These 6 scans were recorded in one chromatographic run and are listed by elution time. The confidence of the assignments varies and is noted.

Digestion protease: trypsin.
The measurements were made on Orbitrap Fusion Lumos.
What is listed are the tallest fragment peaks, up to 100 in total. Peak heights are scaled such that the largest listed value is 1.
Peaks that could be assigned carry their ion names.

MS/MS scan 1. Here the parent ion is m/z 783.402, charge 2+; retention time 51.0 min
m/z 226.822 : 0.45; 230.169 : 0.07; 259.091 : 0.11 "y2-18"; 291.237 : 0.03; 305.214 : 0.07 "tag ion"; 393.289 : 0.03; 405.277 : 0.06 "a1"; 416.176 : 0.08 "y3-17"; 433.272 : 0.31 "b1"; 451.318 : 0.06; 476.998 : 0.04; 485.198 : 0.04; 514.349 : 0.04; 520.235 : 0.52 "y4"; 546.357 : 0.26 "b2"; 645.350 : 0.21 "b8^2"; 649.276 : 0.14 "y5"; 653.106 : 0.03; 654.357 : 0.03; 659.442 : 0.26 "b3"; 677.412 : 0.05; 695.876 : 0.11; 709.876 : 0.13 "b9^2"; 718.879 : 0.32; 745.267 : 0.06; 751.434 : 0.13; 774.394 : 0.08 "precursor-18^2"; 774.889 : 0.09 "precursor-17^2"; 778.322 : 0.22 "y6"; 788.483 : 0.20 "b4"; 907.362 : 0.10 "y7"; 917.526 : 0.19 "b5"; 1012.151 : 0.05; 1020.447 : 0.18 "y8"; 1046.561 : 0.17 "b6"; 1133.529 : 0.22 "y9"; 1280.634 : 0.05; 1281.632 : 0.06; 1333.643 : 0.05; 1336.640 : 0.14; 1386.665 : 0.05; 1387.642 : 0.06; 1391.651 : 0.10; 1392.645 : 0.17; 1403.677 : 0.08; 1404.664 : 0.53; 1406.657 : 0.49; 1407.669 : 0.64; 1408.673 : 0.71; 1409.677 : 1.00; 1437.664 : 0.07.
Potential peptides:
1. [TMTpro]-QLLEEESREQ[Deamidated]: 99%
Modified residues: a TMTpro tag on the N-terminus and deamidation on Q10
Calculated mass: 1564.7905 Da
Matched intensity: 38%
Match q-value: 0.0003

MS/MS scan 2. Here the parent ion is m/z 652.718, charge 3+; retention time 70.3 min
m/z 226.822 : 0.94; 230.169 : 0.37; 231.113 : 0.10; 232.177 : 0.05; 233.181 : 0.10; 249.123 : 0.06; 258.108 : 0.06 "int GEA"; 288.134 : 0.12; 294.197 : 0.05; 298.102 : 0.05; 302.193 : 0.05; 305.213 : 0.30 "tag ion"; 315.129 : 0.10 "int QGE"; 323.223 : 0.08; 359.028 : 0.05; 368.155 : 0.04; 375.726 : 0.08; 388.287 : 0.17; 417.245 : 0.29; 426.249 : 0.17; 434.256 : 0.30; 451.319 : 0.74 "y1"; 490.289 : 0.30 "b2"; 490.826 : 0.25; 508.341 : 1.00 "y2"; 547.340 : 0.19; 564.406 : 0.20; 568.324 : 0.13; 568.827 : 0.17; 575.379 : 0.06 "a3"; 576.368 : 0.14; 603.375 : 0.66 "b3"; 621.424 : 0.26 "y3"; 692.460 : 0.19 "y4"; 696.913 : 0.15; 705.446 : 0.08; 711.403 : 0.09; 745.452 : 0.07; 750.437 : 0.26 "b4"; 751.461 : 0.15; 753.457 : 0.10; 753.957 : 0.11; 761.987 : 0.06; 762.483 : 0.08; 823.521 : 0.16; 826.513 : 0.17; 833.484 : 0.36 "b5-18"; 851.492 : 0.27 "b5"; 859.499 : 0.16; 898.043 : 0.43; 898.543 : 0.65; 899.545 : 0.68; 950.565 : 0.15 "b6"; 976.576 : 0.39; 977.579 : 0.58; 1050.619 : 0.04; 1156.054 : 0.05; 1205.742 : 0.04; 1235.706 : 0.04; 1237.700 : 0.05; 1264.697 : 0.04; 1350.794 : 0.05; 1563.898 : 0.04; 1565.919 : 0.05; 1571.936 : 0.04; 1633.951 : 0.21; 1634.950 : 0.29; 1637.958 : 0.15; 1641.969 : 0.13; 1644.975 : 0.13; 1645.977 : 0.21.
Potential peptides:
1. [TMTpro]-GQIFTVQGEAIGK[TMTpro]: 99%
Modified residues: a TMTpro tag on the N-terminus and a TMTpro tag on K13
Calculated mass: 1955.1337 Da
Matched intensity: 33%
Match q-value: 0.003
Taxon: Bdellovibrio bacteriovorus

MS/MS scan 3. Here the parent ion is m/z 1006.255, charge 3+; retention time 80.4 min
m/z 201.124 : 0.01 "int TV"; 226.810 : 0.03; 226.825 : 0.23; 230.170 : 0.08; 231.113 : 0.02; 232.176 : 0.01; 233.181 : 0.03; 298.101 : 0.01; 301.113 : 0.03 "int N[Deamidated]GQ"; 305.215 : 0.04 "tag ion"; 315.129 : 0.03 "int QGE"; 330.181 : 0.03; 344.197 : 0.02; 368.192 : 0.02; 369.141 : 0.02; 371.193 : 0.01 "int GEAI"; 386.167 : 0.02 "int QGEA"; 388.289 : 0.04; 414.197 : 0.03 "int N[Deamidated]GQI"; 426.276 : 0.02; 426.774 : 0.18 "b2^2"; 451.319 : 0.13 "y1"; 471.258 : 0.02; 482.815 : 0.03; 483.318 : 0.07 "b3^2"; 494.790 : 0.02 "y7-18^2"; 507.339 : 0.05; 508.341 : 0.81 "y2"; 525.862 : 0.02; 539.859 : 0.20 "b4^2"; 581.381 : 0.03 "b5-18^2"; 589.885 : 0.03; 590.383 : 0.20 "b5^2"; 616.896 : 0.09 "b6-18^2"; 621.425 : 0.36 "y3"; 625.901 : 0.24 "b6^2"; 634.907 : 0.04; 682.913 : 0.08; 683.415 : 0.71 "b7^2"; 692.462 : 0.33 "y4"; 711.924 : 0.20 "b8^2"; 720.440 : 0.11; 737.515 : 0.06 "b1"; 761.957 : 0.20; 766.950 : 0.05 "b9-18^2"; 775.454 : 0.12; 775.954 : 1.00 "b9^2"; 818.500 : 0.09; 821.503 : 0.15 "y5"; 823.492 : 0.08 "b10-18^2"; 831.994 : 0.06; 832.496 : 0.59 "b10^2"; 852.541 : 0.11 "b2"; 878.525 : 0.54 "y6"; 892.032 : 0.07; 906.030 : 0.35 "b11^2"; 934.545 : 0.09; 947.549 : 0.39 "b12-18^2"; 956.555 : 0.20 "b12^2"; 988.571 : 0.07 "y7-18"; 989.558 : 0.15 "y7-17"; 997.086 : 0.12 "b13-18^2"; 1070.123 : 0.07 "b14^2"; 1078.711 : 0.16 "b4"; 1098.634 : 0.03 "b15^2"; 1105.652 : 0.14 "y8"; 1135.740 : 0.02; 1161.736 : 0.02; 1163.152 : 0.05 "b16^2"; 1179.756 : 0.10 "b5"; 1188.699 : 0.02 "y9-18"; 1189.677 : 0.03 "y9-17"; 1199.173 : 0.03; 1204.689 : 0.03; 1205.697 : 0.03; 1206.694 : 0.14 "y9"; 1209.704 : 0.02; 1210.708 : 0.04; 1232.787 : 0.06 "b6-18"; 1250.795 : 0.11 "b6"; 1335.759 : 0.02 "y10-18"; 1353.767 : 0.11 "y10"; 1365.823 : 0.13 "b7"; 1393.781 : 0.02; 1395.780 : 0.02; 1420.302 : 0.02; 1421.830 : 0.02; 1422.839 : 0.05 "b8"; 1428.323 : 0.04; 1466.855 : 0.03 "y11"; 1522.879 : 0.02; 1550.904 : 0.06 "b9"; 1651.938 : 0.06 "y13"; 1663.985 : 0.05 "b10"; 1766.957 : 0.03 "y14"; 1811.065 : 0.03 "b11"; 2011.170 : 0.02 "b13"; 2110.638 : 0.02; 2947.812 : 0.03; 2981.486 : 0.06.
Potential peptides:
1. [TMTpro]-K[TMTpro]DLLTAN[Deamidated]GQIFTVQGEAIGK[TMTpro]: 99%
Modified residues: a TMTpro tag on the N-terminus, a TMTpro tag on K1, deamidation on N7 and a TMTpro tag on K20
Calculated mass: 3015.7426 Da
Matched intensity: 82%
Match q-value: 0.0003
Taxon: Bdellovibrio bacteriovorus

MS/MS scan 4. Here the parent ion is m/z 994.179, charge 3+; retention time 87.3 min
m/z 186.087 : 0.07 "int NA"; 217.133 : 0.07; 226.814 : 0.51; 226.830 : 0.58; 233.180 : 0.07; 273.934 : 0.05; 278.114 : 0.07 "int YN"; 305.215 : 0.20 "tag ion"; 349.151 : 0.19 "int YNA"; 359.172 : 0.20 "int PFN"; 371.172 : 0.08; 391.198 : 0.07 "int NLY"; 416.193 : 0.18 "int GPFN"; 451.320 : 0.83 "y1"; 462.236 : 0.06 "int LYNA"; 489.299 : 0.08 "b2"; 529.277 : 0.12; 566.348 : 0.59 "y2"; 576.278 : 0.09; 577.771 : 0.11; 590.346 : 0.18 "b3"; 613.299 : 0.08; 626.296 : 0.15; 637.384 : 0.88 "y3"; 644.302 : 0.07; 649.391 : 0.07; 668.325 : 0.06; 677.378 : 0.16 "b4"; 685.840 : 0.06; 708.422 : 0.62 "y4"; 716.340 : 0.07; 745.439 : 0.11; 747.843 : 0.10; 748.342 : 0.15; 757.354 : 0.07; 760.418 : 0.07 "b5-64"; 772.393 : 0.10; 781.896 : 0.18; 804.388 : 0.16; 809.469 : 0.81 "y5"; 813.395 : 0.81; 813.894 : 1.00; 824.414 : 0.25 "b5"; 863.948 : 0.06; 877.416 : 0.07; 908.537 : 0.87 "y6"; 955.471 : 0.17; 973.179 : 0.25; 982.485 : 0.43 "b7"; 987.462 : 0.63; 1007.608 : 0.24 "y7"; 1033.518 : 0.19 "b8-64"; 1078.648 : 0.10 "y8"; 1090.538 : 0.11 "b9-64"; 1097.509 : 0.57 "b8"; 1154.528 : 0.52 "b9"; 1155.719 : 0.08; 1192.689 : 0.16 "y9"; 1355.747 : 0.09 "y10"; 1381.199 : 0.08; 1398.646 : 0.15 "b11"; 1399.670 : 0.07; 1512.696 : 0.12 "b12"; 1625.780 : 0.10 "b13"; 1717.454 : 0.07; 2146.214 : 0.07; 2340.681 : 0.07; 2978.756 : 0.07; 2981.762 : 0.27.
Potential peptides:
1. [TMTpro]-PSTSM[Oxidation]SADGPFNLYNAVVTAADK[TMTpro]: 99%
Modified residues: a TMTpro tag on the N-terminus, oxidation on M5 and a TMTpro tag on K23
Calculated mass: 2979.5145 Da
Matched intensity: 57%
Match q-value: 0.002

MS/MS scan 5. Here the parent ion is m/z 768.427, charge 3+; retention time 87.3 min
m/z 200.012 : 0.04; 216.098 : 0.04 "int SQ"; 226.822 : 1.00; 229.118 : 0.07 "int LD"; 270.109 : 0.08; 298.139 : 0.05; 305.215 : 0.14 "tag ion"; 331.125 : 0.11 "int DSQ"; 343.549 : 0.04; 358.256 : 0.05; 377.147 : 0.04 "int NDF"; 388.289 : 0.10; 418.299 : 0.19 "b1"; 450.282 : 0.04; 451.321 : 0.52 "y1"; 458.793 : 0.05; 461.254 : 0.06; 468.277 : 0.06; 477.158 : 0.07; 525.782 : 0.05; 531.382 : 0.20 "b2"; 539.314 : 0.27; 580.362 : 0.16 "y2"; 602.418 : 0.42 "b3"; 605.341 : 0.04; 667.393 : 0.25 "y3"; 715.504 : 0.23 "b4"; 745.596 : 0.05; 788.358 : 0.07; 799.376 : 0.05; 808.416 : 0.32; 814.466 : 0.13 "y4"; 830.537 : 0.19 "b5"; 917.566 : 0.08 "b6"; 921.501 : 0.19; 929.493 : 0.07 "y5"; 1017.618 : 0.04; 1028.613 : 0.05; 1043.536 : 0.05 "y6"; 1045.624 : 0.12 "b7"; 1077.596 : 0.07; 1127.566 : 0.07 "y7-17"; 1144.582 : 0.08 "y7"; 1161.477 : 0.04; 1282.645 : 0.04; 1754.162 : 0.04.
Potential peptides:
1. [TMTpro]-LLALDSQLTNDFSEK[TMTpro] at M+1: 80%
2. [TMTpro]-LLALDSQ[Deamidated]LTNDFSEK[TMTpro]: 10%
3. something unlisted: 10%

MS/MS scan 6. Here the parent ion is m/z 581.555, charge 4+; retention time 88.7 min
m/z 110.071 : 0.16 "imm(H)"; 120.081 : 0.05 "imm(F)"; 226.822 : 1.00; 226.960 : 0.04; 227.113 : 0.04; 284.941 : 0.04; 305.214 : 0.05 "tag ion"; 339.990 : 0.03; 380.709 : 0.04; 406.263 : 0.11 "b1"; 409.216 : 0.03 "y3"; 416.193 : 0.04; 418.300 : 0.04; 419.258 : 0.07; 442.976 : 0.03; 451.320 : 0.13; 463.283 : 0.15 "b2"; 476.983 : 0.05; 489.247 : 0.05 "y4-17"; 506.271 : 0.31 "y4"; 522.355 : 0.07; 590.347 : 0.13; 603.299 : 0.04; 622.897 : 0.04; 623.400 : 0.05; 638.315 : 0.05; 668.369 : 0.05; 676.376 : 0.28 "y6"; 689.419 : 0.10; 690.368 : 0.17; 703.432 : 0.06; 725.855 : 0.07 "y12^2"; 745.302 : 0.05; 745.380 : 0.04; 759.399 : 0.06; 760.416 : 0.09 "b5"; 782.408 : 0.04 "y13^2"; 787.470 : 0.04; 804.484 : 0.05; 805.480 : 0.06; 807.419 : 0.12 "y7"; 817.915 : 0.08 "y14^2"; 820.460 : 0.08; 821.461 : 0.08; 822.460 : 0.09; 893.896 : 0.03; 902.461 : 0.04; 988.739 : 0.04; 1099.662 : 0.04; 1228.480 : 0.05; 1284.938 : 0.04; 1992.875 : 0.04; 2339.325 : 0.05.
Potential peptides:
1. [TMTpro]-TGPEAILELEHMGLPFSR and a sodium ion in place of a proton (+21.982 Da), position not fixed by the fragments: 90%